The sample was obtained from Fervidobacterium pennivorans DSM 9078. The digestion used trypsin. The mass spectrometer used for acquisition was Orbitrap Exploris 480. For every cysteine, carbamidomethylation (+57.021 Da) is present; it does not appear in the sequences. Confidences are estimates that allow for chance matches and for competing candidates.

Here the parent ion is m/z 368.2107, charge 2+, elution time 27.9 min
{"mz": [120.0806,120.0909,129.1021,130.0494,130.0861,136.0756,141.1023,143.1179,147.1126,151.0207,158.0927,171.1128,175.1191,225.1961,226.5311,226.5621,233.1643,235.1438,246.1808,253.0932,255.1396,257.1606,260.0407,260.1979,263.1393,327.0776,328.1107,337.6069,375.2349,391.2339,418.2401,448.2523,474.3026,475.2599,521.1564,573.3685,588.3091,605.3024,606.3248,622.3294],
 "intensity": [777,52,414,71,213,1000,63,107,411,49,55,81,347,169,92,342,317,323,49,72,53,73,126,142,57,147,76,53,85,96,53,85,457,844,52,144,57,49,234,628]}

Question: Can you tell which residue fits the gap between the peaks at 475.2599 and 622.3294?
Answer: For a gap of 147.0695, the match is phenylalanine (F), with residue mass 147.0684.

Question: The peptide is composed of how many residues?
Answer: Its length is 7 residues.

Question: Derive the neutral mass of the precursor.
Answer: By the relation M = (m/z − 1.00728) × 2, M is 734.407 Da.

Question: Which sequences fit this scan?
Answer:
#1 IFGGSVR: 98%

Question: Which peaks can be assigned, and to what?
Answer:
175.1191,y1
418.2401,y4
475.2599,y5
622.3294,y6
158.0927,y1-NH3
257.1606,y2-NH3
605.3024,y6-NH3
233.1643,a2
120.0806,F immonium

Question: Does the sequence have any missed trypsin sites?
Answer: Missed cleavages: none.

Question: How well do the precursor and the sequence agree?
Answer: Expected m/z 368.2110; deviation -0.9 ppm.